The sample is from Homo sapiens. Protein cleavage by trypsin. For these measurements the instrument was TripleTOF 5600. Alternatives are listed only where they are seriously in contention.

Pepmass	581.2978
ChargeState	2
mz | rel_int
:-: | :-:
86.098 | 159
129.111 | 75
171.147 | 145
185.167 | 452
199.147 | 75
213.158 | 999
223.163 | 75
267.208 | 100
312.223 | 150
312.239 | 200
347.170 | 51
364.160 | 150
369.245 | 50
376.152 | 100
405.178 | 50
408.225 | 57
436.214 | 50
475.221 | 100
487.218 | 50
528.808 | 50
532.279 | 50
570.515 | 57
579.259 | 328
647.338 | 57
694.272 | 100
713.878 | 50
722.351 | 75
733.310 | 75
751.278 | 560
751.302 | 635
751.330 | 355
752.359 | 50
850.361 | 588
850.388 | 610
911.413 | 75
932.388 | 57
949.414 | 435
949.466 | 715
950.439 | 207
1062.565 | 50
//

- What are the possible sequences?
  IVVVGDSQC[Carbamidomethyl]GK 99%

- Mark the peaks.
  213.158: b2
751.302: y7
850.361: y8
185.167: a2
949.414: y9
579.259: y5
86.098: immonium L/I
364.160: y3
312.223: b3
376.152: y7 2+
694.272: y6
475.221: y9 2+
932.388: y9-NH3

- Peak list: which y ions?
  y3, y5, y6, y7, y8 and y9.

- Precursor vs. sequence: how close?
  Calc. m/z 581.3003, error -4.2 ppm.

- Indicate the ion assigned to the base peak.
  mz=213.158; ion=b2; description=the first 2 residues (IV), charge 1+